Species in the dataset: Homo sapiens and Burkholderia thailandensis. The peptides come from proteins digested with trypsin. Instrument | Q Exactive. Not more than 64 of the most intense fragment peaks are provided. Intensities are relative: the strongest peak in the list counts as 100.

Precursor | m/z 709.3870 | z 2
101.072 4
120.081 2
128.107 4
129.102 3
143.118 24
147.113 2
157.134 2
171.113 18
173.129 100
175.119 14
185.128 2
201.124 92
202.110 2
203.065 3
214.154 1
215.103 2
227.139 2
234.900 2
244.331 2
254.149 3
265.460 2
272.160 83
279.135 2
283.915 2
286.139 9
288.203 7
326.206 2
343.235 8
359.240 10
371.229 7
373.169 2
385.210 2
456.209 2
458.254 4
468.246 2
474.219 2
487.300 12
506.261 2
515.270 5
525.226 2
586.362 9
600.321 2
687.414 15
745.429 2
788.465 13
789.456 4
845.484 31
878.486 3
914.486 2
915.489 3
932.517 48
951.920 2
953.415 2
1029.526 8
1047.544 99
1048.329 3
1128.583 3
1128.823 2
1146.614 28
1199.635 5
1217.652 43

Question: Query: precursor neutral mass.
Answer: The value is 1416.759 Da, the product of (m/z − 1.00728) and 2.

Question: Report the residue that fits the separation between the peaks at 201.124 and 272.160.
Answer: Delta = 71.036; match: alanine (A) (residue mass 71.037).

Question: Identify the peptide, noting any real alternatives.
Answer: TVAVDSGTTVQALR
P(correct): 99%
Alternative assignments: n/a

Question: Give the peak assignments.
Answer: imm. Q 101.072 | int VA-CO 143.118 | int AL-CO 157.134 | int VA 171.113 | a2 173.129 | y1 175.119 | int AL 185.128 | b2 201.124 | int DS 203.065 | int VD 215.103 | b3-H2O 254.149 | b3 272.160 | int AVD 286.139 | y2 288.203 | a4 343.235 | y3 359.240 | b4 371.229 | int AVDS 373.169 | int VAVD 385.210 | b5-H2O 468.246 | y4 487.300 | y10-H2O++ 515.270 | y5 586.362 | y12-H2O++ 600.321 | y6 687.414 | y7 788.465 | y8 845.484 | y9-NH3 915.489 | y9 932.517 | y10-H2O 1029.526 | y10 1047.544 | y11 1146.614 | y12-H2O 1199.635 | y12 1217.652

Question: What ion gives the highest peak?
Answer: m/z: 173.129 | Ion: a2 | Description: the first 2 residues (TV), charge 1+, minus CO